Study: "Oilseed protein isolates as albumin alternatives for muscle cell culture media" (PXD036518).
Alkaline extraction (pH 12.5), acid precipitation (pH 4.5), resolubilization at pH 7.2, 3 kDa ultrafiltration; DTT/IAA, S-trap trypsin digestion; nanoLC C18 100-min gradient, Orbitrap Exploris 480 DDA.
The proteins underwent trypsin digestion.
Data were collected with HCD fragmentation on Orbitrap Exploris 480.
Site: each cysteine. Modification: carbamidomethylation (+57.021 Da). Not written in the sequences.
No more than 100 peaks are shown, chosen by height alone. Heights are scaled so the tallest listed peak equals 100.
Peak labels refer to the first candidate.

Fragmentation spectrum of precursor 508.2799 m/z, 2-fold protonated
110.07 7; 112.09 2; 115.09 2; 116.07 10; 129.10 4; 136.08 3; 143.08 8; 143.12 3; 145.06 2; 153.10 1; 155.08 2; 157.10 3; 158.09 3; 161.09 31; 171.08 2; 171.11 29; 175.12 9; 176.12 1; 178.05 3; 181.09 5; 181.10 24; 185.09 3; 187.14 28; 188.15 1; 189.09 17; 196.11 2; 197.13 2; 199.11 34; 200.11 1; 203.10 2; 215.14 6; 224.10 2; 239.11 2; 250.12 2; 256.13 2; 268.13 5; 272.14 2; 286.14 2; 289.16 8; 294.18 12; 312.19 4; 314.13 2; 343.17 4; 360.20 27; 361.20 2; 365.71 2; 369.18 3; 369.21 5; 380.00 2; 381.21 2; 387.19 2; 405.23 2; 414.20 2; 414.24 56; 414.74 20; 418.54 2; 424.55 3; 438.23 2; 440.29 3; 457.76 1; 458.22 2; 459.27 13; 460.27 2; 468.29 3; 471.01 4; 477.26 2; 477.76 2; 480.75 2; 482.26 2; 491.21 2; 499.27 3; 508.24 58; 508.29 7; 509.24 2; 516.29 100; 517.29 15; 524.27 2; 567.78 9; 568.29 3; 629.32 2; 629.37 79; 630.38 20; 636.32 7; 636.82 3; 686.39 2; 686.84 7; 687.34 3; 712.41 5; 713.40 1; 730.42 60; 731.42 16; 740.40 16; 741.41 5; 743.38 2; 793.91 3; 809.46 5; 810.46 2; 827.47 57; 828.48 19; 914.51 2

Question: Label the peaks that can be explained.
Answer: [(516.29, "y6"), (629.37, "y7"), (730.42, "y8"), (827.47, "y9"), (414.24, "y9²⁺"), (199.11, "PT internal"), (161.09, "a2"), (171.11, "LG internal"), (187.14, "TL-CO internal"), (360.20, "y4"), (181.10, "PT-H2O internal"), (414.74, "y9²⁺ isotope"), (630.38, "y7 isotope"), (828.48, "y9 isotope"), (189.09, "b2"), (731.42, "y8 isotope"), (517.29, "y6 isotope"), (459.27, "y5"), (294.18, "PTL-H2O internal"), (175.12, "y1"), (289.16, "y3"), (215.14, "TL internal"), (369.21, "PTLG internal"), (268.13, "b3-H2O"), (712.41, "y8-H2O"), (809.46, "y9-H2O"), (343.17, "y4-NH3"), (129.10, "GV-CO internal"), (312.19, "PTL internal"), (158.09, "y1-NH3"), (143.12, "LG-CO internal"), (185.09, "SP internal"), (369.18, "b4-H2O"), (157.10, "GV internal"), (361.20, "y4 isotope"), (460.27, "y5 isotope"), (482.26, "b5-H2O"), (405.23, "y9-H2O²⁺"), (286.14, "b3"), (272.14, "y3-NH3"), (387.19, "b4"), (112.09, "immonium R-NH3"), (171.08, "b2-H2O"), (197.13, "TL-H2O internal"), (914.51, "y10"), (365.71, "y8²⁺"), (188.15, "TL-CO internal isotope"), (457.76, "y10²⁺"), (200.11, "PT internal isotope"), (176.12, "y1 isotope")]

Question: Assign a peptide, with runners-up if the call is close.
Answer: TSPTLGVAGGR (confident)